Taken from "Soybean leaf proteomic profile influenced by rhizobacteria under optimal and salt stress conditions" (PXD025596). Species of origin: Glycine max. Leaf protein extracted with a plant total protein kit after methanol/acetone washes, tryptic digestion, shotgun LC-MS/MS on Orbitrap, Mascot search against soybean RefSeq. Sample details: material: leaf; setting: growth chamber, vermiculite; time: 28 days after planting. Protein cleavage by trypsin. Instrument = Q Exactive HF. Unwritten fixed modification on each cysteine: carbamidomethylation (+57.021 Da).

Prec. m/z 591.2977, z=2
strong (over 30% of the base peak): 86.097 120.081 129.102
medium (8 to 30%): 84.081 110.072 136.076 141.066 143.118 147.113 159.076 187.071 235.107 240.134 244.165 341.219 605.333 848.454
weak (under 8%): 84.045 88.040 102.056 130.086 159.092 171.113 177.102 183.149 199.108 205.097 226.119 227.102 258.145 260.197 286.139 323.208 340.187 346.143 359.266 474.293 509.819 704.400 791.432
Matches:
* ADFGSVMDVLK (prob. 99%)
Modified residues: none; Chemical formula: C52H84N12O17S; Error: +0.9 ppm; Matched intensity: 68%; Backbone bonds with an ion: 9 of 10; Residues whose order the peaks leave open: A1-D2
Fragment assignments: 84.081 [K-NH3 immonium] | 86.097 [L/I immonium] | 88.040 [D immonium] | 120.081 [F immonium] | 129.102 [y1-H2O] | 130.086 [y1-NH3] | 147.113 [y1] | 159.076 [a2] | 177.102 [int. FG-CO] | 187.071 [b2] | 205.097 [int. FG] | 260.197 [y2] | 346.143 [int. VMD] | 359.266 [y3] | 474.293 [y4] | 605.333 [y5] | 704.400 [y6] | 791.432 [y7] | 848.454 [y8]